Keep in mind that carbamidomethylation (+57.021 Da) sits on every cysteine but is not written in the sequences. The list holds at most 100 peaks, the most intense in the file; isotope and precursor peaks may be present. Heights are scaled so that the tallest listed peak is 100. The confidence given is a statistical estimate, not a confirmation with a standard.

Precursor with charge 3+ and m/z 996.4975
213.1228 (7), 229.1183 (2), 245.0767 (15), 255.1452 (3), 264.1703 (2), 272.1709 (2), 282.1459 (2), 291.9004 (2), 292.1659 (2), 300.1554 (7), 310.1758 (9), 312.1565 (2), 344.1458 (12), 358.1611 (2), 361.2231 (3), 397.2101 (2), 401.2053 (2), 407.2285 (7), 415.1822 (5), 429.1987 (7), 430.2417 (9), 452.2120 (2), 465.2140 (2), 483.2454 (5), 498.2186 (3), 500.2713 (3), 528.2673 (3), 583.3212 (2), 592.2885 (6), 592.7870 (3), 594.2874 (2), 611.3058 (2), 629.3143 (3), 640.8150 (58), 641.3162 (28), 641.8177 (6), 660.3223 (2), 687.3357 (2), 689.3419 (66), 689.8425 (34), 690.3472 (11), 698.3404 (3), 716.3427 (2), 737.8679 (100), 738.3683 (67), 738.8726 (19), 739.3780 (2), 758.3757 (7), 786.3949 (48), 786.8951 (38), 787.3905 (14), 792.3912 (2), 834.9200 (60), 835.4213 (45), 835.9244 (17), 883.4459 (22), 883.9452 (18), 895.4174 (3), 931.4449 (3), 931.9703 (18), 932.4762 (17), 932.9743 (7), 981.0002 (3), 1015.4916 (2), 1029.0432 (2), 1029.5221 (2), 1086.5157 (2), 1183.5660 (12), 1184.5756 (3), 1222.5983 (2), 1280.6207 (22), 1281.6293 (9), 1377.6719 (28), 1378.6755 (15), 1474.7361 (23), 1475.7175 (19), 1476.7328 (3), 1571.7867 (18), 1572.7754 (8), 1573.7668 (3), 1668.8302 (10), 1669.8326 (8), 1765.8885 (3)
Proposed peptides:
  ALDEVTSSQPPPPPPPPPPAQEAQESAPR	99%
Monoisotopic mass: 2986.4672 Da
Matched intensity: 91%
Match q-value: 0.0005
Protein's organism: Rattus norvegicus
Precursor neutral mass: 2986.471 Da
Peaks accounted for: 229.1183 is int. LD, 245.0767 is int. DE, 255.1452 is y2-NH3, 272.1709 is y2, 282.1459 is b3-H2O, 292.1659 is int. PPP, 300.1554 is b3, 344.1458 is int. DEV, 358.1611 is int. LDE, 401.2053 is a4, 429.1987 is b4, 430.2417 is y4, 500.2713 is a5, 528.2673 is b5, 583.3212 is int. PPPPPP, 592.2885 is y11++, 592.7870 is y11++ 13C, 594.2874 is int. PPAQEA, 611.3058 is b6-H2O, 629.3143 is b6, 640.8150 is y12++, 641.3162 is y12++ 13C, 641.8177 is y12++ 13C2, 687.3357 is y6, 689.3419 is y13++, 689.8425 is y13++ 13C, 690.3472 is y13++ 13C2, 698.3404 is b7-H2O, 716.3427 is b7, 737.8679 is y14++, 738.3683 is y14++ 13C, 738.8726 is y14++ 13C2, 739.3780 is y14++ 13C3, 758.3757 is y7, 786.3949 is y15++, 786.8951 is y15++ 13C, 787.3905 is y15++ 13C2, 834.9200 is y16++, 835.4213 is y16++ 13C, 835.9244 is y16++ 13C2, 883.4459 is y17++, 883.9452 is y17++ 13C, 931.4449 is b9, 931.9703 is y18++, 932.4762 is y18++ 13C, 932.9743 is y18++ 13C2, 1015.4916 is y9, 1086.5157 is y10, 1183.5660 is y11, 1184.5756 is y11 13C, 1222.5983 is b12, 1280.6207 is y12, 1281.6293 is y12 13C, 1377.6719 is y13, 1378.6755 is y13 13C, 1474.7361 is y14, 1571.7867 is y15, 1668.8302 is y16, 1669.8326 is y16 13C, 1765.8885 is y17

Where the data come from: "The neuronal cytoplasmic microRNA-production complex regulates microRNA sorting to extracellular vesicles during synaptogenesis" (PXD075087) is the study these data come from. Biological source: Rattus norvegicus. Sample conditions: material: primary embryonic neurons; time: 7 days in vitro; treatment: TRBP antibody immunoprecipitation. Proteins were proteolysed with trypsin. Mass spectrometer used: Q Exactive Plus.